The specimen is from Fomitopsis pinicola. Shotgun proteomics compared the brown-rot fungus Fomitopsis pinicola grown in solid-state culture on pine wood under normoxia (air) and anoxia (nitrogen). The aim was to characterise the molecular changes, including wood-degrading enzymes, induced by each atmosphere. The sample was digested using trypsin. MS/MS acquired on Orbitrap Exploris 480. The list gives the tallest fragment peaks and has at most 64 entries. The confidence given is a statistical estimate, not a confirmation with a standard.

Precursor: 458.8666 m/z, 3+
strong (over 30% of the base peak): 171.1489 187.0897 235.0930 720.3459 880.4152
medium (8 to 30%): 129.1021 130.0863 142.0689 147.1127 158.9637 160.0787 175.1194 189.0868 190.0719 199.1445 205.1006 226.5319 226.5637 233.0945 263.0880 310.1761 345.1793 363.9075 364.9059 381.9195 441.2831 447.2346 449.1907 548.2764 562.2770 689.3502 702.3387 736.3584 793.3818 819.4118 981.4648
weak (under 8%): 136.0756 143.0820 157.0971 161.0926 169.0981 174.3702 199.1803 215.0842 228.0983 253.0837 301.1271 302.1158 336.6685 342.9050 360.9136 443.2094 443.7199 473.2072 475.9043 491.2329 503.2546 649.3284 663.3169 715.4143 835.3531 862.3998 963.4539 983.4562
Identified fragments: a(2) at 235.0930, y(8) at 880.4152, y(7) at 793.3818, y(9) at 981.4648, b(2) at 263.0880, y(1)-H2O at 129.1021, y(2) at 310.1761, y(3) at 447.2346, y(4) at 548.2764, y(6) at 736.3584, y(1)-NH3 at 130.0863, y(1) at 147.1127, immonium Y at 136.0756, y(9)(2+) at 491.2329, y(9)-H2O at 963.4539, y(5) at 649.3284, y(8)-H2O at 862.3998
Assignment: MMMTSGSTTHYK
Confidence in the match: 99%
PTMs: none
Molecular formula: C56H91N15O19S3
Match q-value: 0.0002
Precursor neutral mass: 1373.578 Da
Order not shown by the fragments: none
Apparently also in the isolation window: VVGTIGC(+57.02)GR/2 at m/z 459.74, with y(1) at 175.1194, b(2) at 199.1445, y(4) at 449.1907, y(5) at 562.2770, y(7) at 720.3459, y(8) at 819.4118